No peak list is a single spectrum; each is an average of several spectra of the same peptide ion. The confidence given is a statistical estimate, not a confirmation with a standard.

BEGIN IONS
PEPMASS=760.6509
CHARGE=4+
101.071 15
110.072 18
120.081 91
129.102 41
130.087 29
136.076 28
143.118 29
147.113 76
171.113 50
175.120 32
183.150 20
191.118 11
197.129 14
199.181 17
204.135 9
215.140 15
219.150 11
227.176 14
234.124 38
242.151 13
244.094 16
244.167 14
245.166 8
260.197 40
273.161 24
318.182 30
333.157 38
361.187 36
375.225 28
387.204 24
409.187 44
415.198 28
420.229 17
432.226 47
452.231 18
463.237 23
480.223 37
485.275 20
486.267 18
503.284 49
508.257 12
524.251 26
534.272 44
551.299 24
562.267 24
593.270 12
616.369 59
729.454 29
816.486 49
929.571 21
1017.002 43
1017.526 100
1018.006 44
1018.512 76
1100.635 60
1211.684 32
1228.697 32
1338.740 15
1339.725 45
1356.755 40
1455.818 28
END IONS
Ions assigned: 120.081 is imm. F, 147.113 is y1, 1100.635 is y10, 616.369 is y5, 171.113 is internal VA, 816.486 is y7, 503.284 is y4, 432.226 is internal VAFN, 1339.725 is y12-NH3, 409.187 is internal FNF, 129.102 is y1-H2O, 260.197 is y2, 1356.755 is y12, 333.157 is internal AFN, 480.223 is internal AFNF, 361.187 is internal NFV, 1228.697 is y11, 318.182 is internal VAF, 130.087 is y1-NH3, 143.118 is internal VA-CO, 729.454 is y6, 375.225 is y3, 1455.818 is y13, 929.571 is y8, 485.275 is y4-H2O, 199.181 is internal LL-CO, 244.094 is internal QD, 101.071 is imm. Q, 1338.740 is y24^2+, 227.176 is internal LL, 242.151 is internal LQ, 508.257 is internal FNFV
Likeliest peptide: M[+15.9949]SEIKTGDKVAFNFVQQGNLSLLQDIK (confidence 99%)
Modifications: oxidation on M1
Protein match: Cation efflux system protein CusF (cusF, P77214)
Species: Escherichia coli
Order not shown by the fragments: M1-E3, I4-F14, G18-N19

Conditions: In terms of species, the sample is from Escherichia coli. Fragmentation by HCD.